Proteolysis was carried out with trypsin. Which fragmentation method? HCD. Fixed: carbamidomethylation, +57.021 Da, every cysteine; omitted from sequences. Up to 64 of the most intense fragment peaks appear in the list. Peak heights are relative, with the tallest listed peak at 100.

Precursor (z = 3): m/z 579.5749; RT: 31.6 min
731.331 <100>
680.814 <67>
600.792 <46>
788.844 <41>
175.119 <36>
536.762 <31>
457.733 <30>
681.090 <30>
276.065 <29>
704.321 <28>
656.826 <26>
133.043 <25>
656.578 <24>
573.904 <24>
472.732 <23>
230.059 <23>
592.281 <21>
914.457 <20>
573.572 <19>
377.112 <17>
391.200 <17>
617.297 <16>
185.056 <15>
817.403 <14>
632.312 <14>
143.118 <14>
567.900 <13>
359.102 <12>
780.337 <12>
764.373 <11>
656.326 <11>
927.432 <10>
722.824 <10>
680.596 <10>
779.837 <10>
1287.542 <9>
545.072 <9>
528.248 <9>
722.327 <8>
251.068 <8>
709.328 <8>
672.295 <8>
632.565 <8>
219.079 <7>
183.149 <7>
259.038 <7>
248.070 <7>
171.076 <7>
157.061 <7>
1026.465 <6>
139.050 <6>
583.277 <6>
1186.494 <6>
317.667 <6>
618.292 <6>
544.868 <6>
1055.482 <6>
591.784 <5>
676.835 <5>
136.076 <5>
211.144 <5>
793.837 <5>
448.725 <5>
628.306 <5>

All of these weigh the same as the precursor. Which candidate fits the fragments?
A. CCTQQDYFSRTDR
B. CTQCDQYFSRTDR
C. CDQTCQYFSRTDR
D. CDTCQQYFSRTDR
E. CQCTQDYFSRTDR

Best fit: D

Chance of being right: 99%
Ion assignments: a1 = 133.04, imm Y = 136.08, y1 = 175.12, a2 = 248.07, b2 = 276.07, y5²⁺ = 317.67, b3-H2O = 359.10, b3 = 377.11, y7²⁺ = 472.73, y8-NH3²⁺ = 528.25, y8²⁺ = 536.76, parent-H2O³⁺ = 573.57, parent-NH3³⁺ = 573.90, y9-H2O²⁺ = 591.78, y9-NH3²⁺ = 592.28, y9²⁺ = 600.79, y5-NH3 = 617.30, y10-NH3²⁺ = 672.30, y10²⁺ = 680.81, y11-H2O²⁺ = 722.33, y11-NH3²⁺ = 722.82, y11²⁺ = 731.33, y6-NH3 = 764.37, y12-H2O²⁺ = 779.84, y12-NH3²⁺ = 780.34, y12²⁺ = 788.84, y7-NH3 = 927.43, y8-NH3 = 1055.48